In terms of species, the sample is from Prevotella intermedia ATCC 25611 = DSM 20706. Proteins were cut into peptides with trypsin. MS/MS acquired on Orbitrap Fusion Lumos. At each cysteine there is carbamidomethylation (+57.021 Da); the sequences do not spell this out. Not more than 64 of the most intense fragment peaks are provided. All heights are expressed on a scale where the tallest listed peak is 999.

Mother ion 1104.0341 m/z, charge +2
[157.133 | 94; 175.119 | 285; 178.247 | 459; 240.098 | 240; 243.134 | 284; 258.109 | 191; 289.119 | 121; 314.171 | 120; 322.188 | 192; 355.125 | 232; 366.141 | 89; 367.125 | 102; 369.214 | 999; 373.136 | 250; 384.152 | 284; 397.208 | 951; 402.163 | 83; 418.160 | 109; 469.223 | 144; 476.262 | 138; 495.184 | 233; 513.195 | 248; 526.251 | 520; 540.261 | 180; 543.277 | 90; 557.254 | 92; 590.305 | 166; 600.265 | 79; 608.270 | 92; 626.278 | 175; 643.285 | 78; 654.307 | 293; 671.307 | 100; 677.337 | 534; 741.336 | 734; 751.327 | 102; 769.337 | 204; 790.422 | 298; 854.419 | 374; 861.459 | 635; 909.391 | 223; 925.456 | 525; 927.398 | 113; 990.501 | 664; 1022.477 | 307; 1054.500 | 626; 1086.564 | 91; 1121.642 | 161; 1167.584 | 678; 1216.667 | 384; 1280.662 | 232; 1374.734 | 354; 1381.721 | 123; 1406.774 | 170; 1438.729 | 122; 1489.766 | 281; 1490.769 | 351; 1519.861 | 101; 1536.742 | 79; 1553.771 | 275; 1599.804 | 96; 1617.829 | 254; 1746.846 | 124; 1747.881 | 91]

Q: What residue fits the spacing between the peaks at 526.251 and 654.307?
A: Measured gap 128.056 versus residue mass 128.059: a match to glutamine (Q).

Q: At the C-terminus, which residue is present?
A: Arginine [R].

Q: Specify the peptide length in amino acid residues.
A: The peptide is 20 residues long.

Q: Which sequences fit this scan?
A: [-17.0265]-QTAIEQDGTILEALSNAM[+15.9949]FR (prob. 99%)

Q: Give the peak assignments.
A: 175.119: y1, 322.188: y2, 469.223: y3, 540.261: y4, 741.336: y6, 854.419: y7, 925.456: y8, 1054.500: y9, 1167.584: y10, 1280.662: y11, 1381.721: y12, 1438.729: y13, 397.208: b4, 526.251: b5, 654.307: b6, 769.337: b7, 927.398: b9, 1553.771: b15, 476.262: y4-CH4SO, 590.305: y5-CH4SO, 677.337: y6-CH4SO, 790.422: y7-CH4SO, 861.459: y8-CH4SO, 990.501: y9-CH4SO, 1216.667: y11-CH4SO, 1374.734: y13-CH4SO, 1489.766: y14-CH4SO, 1617.829: y15-CH4SO, 751.327: b7-H2O, 909.391: b9-H2O, 1022.477: b10-H2O, 1536.742: b15-NH3, 369.214: a4, 240.098: int. EQ-H2O, 243.134: int. IE, 258.109: int. EQ, 314.171: int. AIE, 355.125: int. EQD-H2O, 373.136: int. EQD, 402.163: int. QDGT, 1490.769: y14-CH4SO isotope

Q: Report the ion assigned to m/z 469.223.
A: m/z 469.223, ion y3, the last 3 residues (MFR), charge 1+.

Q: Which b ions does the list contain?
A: b4, b5, b6, b7, b9 and b15.